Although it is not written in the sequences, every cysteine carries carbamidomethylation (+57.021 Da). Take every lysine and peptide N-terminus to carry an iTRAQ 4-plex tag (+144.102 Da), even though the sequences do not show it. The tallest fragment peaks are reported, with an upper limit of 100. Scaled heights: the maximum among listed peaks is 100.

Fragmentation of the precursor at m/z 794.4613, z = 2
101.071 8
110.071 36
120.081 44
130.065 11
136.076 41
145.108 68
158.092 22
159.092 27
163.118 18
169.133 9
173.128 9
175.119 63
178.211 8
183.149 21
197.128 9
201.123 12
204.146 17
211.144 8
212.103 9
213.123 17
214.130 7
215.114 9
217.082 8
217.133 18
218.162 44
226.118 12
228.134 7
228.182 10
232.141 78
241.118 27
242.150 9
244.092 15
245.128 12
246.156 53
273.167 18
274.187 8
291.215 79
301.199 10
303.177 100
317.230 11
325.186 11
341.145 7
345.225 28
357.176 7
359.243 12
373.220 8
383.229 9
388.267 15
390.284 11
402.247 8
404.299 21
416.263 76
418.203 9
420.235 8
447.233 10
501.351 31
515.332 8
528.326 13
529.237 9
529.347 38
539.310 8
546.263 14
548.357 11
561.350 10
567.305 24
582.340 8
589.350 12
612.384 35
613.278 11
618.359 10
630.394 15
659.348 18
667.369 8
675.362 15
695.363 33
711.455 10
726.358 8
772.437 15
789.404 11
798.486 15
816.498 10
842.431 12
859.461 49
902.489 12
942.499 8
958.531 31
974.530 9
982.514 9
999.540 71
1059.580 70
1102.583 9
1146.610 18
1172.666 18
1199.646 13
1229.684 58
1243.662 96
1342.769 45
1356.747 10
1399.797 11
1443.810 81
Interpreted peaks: 175.12: y1 +R | 232.14: y2 +G | 303.18: y3 +A | 418.20: y4 +D | 546.26: y5 +Q | 659.35: y6 +I | 772.44: y7 +L | 859.46: y8 +S | 958.53: y9 +V | 1059.58: y10 +T | 1172.67: y11 +L | 1229.68: y12 +G | 1342.77: y13 +L | 246.16: b1 +T | 359.24: b2 +L | 416.26: b3 +G | 529.35: b4 +L | 630.39: b5 +T | 816.50: b7 +VS | 158.09: y1-NH3 | 214.13: y2-H2O | 215.11: y2-NH3 | 529.24: y5-NH3 | 842.43: y8-NH3 | 612.38: b5-H2O | 711.46: b6-H2O | 798.49: b7-H2O | 218.16: a1 | 388.27: a3 | 501.35: a4 | 173.13: internal TV-CO | 201.12: internal TV | 242.15: internal IQ | 244.09: internal QD | 357.18: internal IQD | 101.07: Q immonium | 145.11: tag ion
ID: TLGLTVSLIQDAGR, 0.99
Molecular formula: C66[13C]3H122N19[15N]O22
Monoisotopic mass: 1586.9114 Da
Mass error: -2.1 ppm
Matched intensity: 49%
Backbone bonds with an ion: 13 of 13
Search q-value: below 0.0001
Protein match: Peptidyl-tRNA hydrolase 2, mitochondrial (Ptrh2, Q8R2Y8)
Protein positions: 137-150
Taxon: Mus musculus
Order not shown by the fragments: none

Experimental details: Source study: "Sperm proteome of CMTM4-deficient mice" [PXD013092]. The sample was sourced from Mus musculus. Sample details: material: sperm; itraq mix: Cmtm4 knockout and wild type. The peptides come from proteins digested with trypsin. The experiment used Q Exactive as its mass spectrometer.